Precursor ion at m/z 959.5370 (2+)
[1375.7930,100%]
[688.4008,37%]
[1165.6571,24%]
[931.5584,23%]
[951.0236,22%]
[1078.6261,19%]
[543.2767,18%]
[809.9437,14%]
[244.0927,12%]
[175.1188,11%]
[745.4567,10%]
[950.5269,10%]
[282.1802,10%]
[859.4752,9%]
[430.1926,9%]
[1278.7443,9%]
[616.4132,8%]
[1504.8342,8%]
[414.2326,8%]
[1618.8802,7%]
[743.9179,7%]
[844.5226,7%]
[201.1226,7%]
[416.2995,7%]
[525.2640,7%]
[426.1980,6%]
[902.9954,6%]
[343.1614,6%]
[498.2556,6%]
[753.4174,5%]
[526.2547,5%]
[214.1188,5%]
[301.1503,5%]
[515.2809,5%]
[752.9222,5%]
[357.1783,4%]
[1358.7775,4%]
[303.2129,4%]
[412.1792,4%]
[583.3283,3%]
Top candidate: LSVNEPLSFSVESILKR
Confidence: almost certain
PTMs: none | Chemical formula: C86H144N22O27 | Calculated monoisotopic mass: 1917.0571 Da | Precursor mass error: +1.2 ppm | Share of listed intensity explained: 96% | Observed mass: 1917.059 Da | Order not fixed by the main ion series: S13-I14
Peak identities: 175.1188 [y1]; 303.2129 [y2]; 416.2995 [y3]; 616.4132 [y5]; 745.4567 [y6]; 844.5226 [y7]; 931.5584 [y8]; 1078.6261 [y9]; 1165.6571 [y10]; 583.3283 [y10++]; 1278.7443 [y11]; 1375.7930 [y12]; 688.4008 [y12++]; 1504.8342 [y13]; 752.9222 [y13++]; 1618.8802 [y14]; 809.9437 [y14++]; 859.4752 [y15++]; 902.9954 [y16++]; 201.1226 [b2]; 414.2326 [b4]; 543.2767 [b5]; 753.4174 [b7]; 1358.7775 [y12-NH3]; 743.9179 [y13-H2O++]; 282.1802 [b3-H2O]; 525.2640 [b5-H2O]; 526.2547 [b5-NH3]; 515.2809 [a5]; 950.5269 [precursor-H2O++]; 951.0236 [precursor-NH3++]; 214.1188 [internal VN]; 244.0927 [internal NE]; 301.1503 [internal SVN]; 343.1614 [internal VNE]; 430.1926 [internal SVNE]

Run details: Recorded for this sample: run type: standard. Fragmentation | HCD. Material: synthetic peptides.